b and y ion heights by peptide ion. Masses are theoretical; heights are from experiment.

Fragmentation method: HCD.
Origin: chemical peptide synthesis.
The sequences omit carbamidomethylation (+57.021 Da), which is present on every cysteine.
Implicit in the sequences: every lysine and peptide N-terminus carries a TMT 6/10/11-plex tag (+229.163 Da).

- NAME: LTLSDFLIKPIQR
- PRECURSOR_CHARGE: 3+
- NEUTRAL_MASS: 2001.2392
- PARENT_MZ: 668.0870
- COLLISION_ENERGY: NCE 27
175.119  0.11 "y1",
343.254  0.07 "b1",
435.790  0.03 "y5²⁺",
492.332  0.04 "y6²⁺",
513.314  0.12 "y4",
548.874  0.02 "y7²⁺",
557.386  0.02 "b3",
622.408  1.00 "y8²⁺",
644.418  0.03 "b4",
723.438  0.03 "y10²⁺",
745.473  0.46 "b9²⁺",
759.445  0.51 "b5",
779.980  0.03 "y11²⁺",
830.503  0.16 "y12²⁺",
850.542  0.03 "b11²⁺",
870.572  0.04 "y5",
906.513  0.07 "b6",
914.571  0.18 "b12²⁺",
983.656  0.03 "y6",
1019.597  0.05 "b7",
1132.682  0.01 "b8"
END

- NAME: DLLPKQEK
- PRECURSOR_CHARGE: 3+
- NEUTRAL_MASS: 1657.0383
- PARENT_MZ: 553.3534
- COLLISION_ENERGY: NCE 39
345.197  0.52 "b1",
376.276  0.26 "y1",
458.281  0.50 "b2",
495.821  0.03 "y4²⁺",
505.318  0.13 "y2",
513.342  0.09 "b5²⁺",
544.347  1.00 "y5²⁺",
571.365  0.53 "b3",
577.371  0.08 "b6²⁺",
600.889  0.24 "y6²⁺",
633.377  0.12 "y3",
641.892  0.09 "b7²⁺",
657.431  0.21 "y7²⁺",
668.418  0.01 "b4",
990.635  0.02 "y4",
1087.688  0.08 "y5"
END

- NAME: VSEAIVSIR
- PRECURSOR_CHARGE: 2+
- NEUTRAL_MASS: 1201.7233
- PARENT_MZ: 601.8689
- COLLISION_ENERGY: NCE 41
175.119  0.72 "y1",
288.203  0.09 "y2",
329.239  0.26 "b1",
375.235  0.09 "y3",
416.271  0.10 "b2",
474.303  0.07 "y4",
545.313  0.39 "b3",
587.388  0.06 "y5",
616.350  1.00 "b4",
658.425  0.24 "y6",
729.434  0.70 "b5",
787.467  0.07 "y7",
828.503  0.21 "b6",
874.499  0.39 "y8",
915.535  0.14 "b7"
END

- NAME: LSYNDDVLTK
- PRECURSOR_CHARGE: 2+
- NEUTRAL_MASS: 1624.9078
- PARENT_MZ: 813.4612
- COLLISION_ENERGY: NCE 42
343.254  0.80 "b1",
376.276  0.60 "y1",
430.286  0.66 "b2",
477.323  0.55 "y2",
590.407  0.34 "y3",
593.350  0.17 "b3",
689.476  0.22 "y4",
707.393  0.15 "b4",
804.503  0.11 "y5",
822.419  0.30 "b5",
937.446  1.00 "b6",
1033.573  0.04 "y7",
1036.515  0.15 "b7",
1149.599  0.05 "b8",
1196.636  0.01 "y8",
1283.668  0.03 "y9"
END

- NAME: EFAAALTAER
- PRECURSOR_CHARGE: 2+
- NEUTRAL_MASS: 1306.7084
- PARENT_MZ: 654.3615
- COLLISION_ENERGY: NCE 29
175.119  1.00 "y1",
359.213  0.71 "b1",
375.199  0.03 "y3",
476.246  0.08 "y4",
506.281  0.26 "b2",
577.318  0.28 "b3",
589.330  0.10 "y5",
648.355  0.39 "b4",
660.367  0.22 "y6",
719.393  0.54 "b5",
731.405  0.29 "y7",
802.442  0.28 "y8",
832.477  0.51 "b6",
933.524  0.26 "b7",
949.510  0.68 "y9",
1004.561  0.14 "b8",
1133.604  0.60 "b9"
END

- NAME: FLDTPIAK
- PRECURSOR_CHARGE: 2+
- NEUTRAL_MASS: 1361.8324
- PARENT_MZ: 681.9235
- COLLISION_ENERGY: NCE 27
376.276  0.13 "y1",
377.239  0.24 "b1",
447.313  0.09 "y2",
490.323  0.16 "b2",
605.350  1.00 "b3",
657.450  0.41 "y4",
706.397  0.31 "b4",
758.497  0.85 "y5",
873.524  0.13 "y6",
916.534  0.05 "b6",
986.608  0.13 "y7",
987.571  0.11 "b7"
END

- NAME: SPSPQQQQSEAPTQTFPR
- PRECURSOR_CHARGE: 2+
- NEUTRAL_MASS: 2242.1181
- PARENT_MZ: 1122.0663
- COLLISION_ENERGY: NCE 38
175.119  0.10 "y1",
272.172  0.30 "y2",
317.202  1.00 "b1",
414.255  0.03 "b2",
419.240  0.16 "y3",
501.287  0.58 "b3",
520.288  0.14 "y4",
631.312  0.03 "y11²⁺",
648.346  0.08 "y5",
726.398  0.23 "b5",
749.394  0.03 "y6",
846.447  0.54 "y7",
854.457  0.23 "b6",
871.926  0.09 "y15²⁺",
917.484  0.51 "y8",
963.969  0.07 "y17²⁺",
982.516  0.13 "b7",
1046.526  0.12 "y9",
1110.574  0.09 "b8",
1133.559  0.25 "y10",
1197.606  0.04 "b9",
1261.617  0.17 "y11",
1326.649  0.12 "b10",
1389.676  0.13 "y12",
1397.686  0.12 "b11",
1517.734  0.09 "y13",
1742.846  0.08 "y15",
1829.878  0.02 "y16",
1926.930  0.05 "y17"
END

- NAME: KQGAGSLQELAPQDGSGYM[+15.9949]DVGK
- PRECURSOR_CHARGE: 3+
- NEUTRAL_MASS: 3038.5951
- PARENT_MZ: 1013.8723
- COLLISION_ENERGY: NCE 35
358.247  0.01 "b2²⁺",
376.276  0.07 "y1",
422.276  0.02 "b4²⁺",
433.297  0.26 "y2",
450.787  0.02 "b5²⁺",
494.303  0.10 "b6²⁺",
532.366  0.21 "y3",
550.845  0.10 "b7²⁺",
587.428  0.06 "b1",
614.874  0.35 "b8²⁺",
647.393  0.12 "y4",
679.396  1.00 "b9²⁺",
715.487  0.03 "b2",
735.938  0.46 "b10²⁺",
749.856  0.13 "y12²⁺",
771.456  0.28 "b11²⁺",
794.428  0.05 "y5",
843.545  0.03 "b4",
900.567  0.03 "b5",
941.525  0.02 "b14²⁺",
987.599  0.07 "b6",
1100.683  0.06 "b7",
1158.566  0.07 "y9",
1228.741  0.06 "b8",
1273.593  0.04 "y10",
1357.784  0.12 "b9",
1401.652  0.01 "y11",
1470.868  0.12 "b10",
1498.704  0.09 "y12",
1541.905  0.12 "b11"
END